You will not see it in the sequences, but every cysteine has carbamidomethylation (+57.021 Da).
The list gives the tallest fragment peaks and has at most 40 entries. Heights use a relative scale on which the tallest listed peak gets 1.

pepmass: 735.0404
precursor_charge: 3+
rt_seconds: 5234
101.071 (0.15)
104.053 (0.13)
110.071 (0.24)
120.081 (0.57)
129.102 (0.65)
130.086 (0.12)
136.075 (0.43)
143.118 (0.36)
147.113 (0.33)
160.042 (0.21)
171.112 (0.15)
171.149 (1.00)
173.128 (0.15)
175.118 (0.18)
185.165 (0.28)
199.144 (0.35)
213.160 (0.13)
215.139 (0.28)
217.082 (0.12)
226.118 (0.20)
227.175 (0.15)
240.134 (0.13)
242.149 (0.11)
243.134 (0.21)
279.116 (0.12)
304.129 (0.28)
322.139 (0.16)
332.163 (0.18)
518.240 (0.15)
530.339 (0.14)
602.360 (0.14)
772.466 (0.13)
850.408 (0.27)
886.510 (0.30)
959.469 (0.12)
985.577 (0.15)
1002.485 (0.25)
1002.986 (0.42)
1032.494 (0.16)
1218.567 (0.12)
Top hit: VVSSLQQEIWEEEDLNRK picked at isotope +1 - fairly confident, 90%
Calculated mass: 2201.0964 Da
Backbone bonds with an ion: 5 of 17
Source protein: Nestin (NES, P48681)
Residues: 515-532
Organism: Homo sapiens
Neutral mass: 2202.099 Da (M+1 peak)
Stretches of unproven order: S3-I9, E11-D14, L15-R17
What each peak is: 101.071 (imm. Q); 129.102 (y1-H2O); 130.086 (y1-NH3); 147.113 (y1); 171.149 (a2); 199.144 (b2); 530.339 (y4); 1002.485 (y16++); 1002.986 (y16++ iso1); 1032.494 (y8); 1218.567 (y9)

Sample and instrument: Sample species: Homo sapiens. Sample details: method: strong cation exchange fractionation; extract: strong cation exchange peptide fraction; fraction: SCX fraction X. The proteins were cleaved with trypsin. Fragmentation: HCD.